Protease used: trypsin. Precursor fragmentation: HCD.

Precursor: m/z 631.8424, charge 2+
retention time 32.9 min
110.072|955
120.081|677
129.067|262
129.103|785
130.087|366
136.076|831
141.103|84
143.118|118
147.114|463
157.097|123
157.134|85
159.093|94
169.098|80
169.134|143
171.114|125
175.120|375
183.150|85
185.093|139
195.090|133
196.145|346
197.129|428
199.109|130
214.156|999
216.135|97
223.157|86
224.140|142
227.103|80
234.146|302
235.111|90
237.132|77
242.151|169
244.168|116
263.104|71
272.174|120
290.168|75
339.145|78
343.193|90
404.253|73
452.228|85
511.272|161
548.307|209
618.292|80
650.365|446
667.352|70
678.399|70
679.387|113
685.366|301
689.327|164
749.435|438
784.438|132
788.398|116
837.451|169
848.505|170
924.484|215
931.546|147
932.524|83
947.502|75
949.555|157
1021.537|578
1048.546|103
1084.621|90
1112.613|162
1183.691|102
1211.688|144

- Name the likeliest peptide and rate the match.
  1. QIPSSAFQAVSK (confidence 0.99)

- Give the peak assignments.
  147.114	y1
234.146	y2
404.253	y4
679.387	y6
837.451	y8
924.484	y9
1021.537	y10
511.272	y10^2+
242.151	b2
129.103	y1-H2O
130.087	y1-NH3
216.135	y2-H2O
224.140	b2-H2O
214.156	a2
618.292	internal PSSAFQ
120.081	imm(F)
Probably mixed in: APIRPDVVTYVHSNISK, charge 3, m/z 632.68; its peaks: b2 169.098, y5 548.307, b6 650.365, y6 685.366, b7 749.435, y7 784.438, b8 848.505, y8 947.502, b9 949.555, y9 1048.546, b10 1112.613, b11 1211.688